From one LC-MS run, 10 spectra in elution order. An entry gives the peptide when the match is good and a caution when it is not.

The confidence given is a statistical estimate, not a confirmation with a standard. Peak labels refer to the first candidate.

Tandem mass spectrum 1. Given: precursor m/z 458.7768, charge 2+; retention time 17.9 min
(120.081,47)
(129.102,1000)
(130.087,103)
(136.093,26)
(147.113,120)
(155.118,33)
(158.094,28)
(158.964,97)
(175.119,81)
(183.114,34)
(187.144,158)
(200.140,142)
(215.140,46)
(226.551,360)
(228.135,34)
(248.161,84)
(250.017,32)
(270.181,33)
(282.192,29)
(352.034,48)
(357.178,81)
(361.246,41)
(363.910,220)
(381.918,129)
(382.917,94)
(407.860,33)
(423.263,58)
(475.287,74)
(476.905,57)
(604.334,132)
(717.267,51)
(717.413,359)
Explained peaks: nothing assigned
Possible identities: unidentified

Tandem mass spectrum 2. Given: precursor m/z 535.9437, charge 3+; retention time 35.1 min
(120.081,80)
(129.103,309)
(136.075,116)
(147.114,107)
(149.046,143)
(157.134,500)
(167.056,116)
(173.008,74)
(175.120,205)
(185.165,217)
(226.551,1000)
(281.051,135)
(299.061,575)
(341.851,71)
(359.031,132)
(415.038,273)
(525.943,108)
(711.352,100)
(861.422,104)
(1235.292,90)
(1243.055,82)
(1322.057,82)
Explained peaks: nothing assigned
Possible identities: unidentified

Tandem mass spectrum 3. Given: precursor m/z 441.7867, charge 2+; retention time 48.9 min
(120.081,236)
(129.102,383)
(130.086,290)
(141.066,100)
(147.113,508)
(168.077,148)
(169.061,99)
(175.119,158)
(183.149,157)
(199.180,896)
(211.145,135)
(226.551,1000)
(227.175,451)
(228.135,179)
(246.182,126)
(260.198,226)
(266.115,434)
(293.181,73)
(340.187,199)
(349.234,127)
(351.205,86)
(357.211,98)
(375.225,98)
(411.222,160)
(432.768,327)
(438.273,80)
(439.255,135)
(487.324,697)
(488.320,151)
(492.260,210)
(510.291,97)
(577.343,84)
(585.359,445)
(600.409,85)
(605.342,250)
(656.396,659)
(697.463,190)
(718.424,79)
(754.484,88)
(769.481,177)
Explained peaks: 129.102 y1-H2O | 130.086 y1-NH3 | 147.113 y1 | 199.180 a2 | 227.175 b2 | 246.182 y2 | 293.181 y5(2+) | 340.187 internal PLE | 357.211 y3-H2O | 375.225 y3 | 411.222 internal APLE | 439.255 internal PLEV | 585.359 y5 | 656.396 y6 | 769.481 y7
Possible identities: {"ILAPLEVK": "90%"}
Chemical formula: C42H75N9O11
Source protein: Protein kinase domain-containing protein (FOMPIDRAFT_1049984, S8E4W1)
Probable co-eluting peptide: QGPLGGILK/2 at m/z 441.77, with 260.198 y2 | 487.324 y5 | 600.409 y6 | 697.463 y7 | 754.484 y8

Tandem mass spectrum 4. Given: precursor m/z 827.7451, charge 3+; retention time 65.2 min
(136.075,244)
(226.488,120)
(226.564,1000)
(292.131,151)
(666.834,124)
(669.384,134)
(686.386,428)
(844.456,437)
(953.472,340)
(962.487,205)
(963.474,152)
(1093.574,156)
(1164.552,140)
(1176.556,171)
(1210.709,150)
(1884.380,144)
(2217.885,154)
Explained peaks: 136.075 imm Y | 686.386 y6 | 844.456 y8 | 962.487 b8 | 1164.552 b10
Possible identities: {"KLEAYVEEMASGDTISAPSNIQK": "60%", "other": "40%"}

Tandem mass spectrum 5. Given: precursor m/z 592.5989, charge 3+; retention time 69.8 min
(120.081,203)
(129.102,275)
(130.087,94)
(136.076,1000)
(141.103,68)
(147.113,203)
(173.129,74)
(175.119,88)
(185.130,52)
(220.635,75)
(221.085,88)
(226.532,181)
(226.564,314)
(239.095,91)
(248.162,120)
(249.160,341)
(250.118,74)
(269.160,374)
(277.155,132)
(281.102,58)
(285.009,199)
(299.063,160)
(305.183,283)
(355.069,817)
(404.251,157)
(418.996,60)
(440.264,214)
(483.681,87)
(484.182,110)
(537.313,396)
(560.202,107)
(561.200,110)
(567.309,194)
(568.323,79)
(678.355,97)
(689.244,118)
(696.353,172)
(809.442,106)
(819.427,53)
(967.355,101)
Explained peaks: nothing assigned
Possible identities: no reliable match

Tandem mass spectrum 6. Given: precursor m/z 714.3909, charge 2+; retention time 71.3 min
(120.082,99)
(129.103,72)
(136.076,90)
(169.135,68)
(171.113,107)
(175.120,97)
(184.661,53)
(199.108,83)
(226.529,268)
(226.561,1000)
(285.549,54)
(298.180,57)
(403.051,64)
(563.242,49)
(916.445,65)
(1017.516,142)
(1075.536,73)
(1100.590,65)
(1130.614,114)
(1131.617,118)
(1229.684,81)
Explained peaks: 171.113 a2 | 175.120 y1 | 199.108 b2 | 298.180 b3 | 1017.516 y9 | 1130.614 y10 | 1131.617 y10 iso1 | 1229.684 y11
Possible identities: {"TPVIDDDALLISR": "90%"}
Chemical formula: C62H106N16O22
Source protein: F-box domain-containing protein (FOMPIDRAFT_1047669, S8FWH8)

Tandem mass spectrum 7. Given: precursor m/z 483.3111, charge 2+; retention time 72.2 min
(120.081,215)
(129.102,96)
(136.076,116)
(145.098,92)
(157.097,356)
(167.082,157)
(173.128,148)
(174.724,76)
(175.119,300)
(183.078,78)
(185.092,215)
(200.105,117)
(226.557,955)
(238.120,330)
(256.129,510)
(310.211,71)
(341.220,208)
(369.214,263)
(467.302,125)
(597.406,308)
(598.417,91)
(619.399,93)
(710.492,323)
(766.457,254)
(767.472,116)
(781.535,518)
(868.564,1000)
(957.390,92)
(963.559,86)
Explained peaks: nothing assigned
Possible identities: unassigned

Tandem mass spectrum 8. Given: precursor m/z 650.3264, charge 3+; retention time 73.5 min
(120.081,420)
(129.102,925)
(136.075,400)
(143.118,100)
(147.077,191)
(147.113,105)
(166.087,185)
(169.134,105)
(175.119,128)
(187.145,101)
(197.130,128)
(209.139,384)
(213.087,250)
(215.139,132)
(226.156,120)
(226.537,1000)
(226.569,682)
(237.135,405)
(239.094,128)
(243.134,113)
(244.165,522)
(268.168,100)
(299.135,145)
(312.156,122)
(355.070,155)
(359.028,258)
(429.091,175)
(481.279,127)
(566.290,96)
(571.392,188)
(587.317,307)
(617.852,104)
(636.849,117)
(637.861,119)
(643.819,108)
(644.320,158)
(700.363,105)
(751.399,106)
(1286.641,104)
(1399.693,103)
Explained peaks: nothing assigned
Possible identities: none found

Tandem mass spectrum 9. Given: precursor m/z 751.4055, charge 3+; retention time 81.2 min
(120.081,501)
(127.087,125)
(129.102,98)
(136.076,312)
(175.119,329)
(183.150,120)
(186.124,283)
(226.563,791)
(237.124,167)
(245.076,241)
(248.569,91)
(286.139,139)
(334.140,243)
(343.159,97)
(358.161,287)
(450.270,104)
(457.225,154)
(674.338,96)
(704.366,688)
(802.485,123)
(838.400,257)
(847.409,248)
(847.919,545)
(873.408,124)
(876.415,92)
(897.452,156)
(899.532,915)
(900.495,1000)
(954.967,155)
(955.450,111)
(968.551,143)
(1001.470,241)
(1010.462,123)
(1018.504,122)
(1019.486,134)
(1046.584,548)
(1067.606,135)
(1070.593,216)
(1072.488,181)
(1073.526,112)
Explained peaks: 127.087 b2-NH3(2+) | 136.076 imm Y | 175.119 y1 | 838.400 y7 | 968.551 b9 | 1001.470 y8 | 1067.606 b10 | 1072.488 y9
Possible identities: {"LRSIEQALGVLAYGQSEYVR": "85%", "other": "15%"}
Chemical formula: C100H162N28O31
Source protein: Argonaute-like protein (DAEQUDRAFT_731064, A0A165MJH5)

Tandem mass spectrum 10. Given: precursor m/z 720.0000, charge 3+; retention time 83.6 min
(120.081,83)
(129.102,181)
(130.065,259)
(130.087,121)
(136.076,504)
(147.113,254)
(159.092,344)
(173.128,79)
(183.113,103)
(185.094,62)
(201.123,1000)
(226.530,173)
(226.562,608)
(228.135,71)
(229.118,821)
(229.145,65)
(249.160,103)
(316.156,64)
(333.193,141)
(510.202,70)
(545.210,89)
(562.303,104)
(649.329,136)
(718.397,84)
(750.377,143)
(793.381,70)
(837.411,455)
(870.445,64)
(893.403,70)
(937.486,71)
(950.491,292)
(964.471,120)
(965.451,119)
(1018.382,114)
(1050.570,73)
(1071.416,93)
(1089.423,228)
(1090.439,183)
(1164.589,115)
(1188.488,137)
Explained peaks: nothing assigned
Possible identities: unknown

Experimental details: The specimen is from Fomitopsis pinicola. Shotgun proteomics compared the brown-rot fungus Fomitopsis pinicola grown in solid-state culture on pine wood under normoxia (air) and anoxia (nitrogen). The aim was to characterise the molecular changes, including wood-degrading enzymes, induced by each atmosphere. Peptides were produced with trypsin as the protease. Mass spectrometer: Orbitrap Exploris 480.